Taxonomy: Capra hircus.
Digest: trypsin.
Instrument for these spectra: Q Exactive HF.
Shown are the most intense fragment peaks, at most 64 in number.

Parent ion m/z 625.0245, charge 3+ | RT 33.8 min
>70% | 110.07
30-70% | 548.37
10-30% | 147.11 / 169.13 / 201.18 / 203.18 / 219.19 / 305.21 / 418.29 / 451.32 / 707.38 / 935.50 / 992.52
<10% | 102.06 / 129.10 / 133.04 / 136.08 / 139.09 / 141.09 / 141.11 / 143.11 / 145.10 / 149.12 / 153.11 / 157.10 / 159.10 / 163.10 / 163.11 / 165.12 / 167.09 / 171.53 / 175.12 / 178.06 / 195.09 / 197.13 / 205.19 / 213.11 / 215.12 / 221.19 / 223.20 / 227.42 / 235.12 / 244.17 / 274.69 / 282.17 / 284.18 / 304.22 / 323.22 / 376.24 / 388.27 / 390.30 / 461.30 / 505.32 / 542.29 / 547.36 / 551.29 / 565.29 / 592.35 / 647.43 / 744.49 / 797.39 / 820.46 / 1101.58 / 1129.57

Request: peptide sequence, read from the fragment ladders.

The precursor m/z of 625.0245 at charge 3+ translates to a neutral mass of 1872.052 Da.

y ions: C-terminus first, starting mass water plus a proton (19.018):
y1 451.32: +432.30 = K(+304.21)
y2 548.37: +97.05 = P
y3 647.43: +99.06 = V
y4 744.49: +97.06 = P
Last y ion to MH+: 1128.57 = an unassigned stretch

b series, read from the N-terminus, beginning at a proton (1.007):
b1 418.29: +417.28 = L/I with the terminal +304.21
b2 505.32: +87.03 = S
b3 592.35: +87.03 = S
b4 707.38: +115.03 = D
b5 820.46: +113.08 = L/I
b6 935.50: +115.04 = D
b7 992.52: +57.02 = G
b8 1129.57: +137.05 = H

Calculated mass 1872.057 Da; matched peptide (itraq8)-ISSDLDGHPVPK(itraq8). The ladders do not distinguish L from I.

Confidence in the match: 99%
Peaks accounted for:
- H immonium, 110.07
- int GH, 195.09
- int HP, 235.12
- y2++, 274.69
- whole tag, 305.21
- a1, 390.30
- b1, 418.29
- y1, 451.32
- b2, 505.32
- y2, 548.37
- b8++, 565.29
- b3, 592.35
- y3, 647.43
- b4, 707.38
- y4, 744.49
- b5, 820.46
- b6, 935.50
- b7, 992.52
- a8, 1101.58
- b8, 1129.57